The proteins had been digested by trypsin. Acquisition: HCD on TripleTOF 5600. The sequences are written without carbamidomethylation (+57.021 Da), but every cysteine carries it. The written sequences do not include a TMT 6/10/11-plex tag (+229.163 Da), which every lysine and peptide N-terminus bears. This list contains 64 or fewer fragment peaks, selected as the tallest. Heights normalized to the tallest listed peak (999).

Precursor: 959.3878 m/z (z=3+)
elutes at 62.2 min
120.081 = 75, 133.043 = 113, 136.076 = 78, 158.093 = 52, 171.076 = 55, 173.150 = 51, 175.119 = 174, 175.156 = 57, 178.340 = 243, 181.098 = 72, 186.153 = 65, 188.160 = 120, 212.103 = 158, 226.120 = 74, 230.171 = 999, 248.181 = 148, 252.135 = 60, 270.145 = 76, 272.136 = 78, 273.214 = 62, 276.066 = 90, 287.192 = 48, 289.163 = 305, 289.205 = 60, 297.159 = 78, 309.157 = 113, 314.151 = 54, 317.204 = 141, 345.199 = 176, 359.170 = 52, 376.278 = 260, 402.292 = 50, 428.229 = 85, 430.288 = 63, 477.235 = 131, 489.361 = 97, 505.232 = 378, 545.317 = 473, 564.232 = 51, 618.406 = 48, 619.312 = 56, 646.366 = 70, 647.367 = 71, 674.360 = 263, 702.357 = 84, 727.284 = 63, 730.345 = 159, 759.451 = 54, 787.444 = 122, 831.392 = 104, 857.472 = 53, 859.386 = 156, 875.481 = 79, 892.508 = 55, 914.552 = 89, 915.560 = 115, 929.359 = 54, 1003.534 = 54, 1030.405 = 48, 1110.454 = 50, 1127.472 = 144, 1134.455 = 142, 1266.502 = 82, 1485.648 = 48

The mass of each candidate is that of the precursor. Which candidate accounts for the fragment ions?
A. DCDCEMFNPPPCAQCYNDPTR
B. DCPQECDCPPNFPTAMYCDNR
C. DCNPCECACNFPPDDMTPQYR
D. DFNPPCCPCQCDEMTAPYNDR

Answer B: DCPQECDCPPNFPTAMYCDNR.

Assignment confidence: confident
Marked peaks:
120.081 → immonium F
133.043 → immonium C(cam)
136.076 → immonium Y
158.093 → y1-NH3
175.119 → y1
230.171 → tag ion
252.135 → int. PTA-H2O
270.145 → int. PTA
272.136 → y2-NH3
289.163 → y2
309.157 → int. PPN
317.204 → a1
345.199 → b1
477.235 → a2
505.232 → b2
564.232 → y9(2+)
727.284 → y5
730.345 → b4
831.392 → a5
859.386 → b5
929.359 → y7
1030.405 → y8
1110.454 → y9-NH3
1127.472 → y9
1134.455 → b7
1266.502 → y20(2+)
1485.648 → y12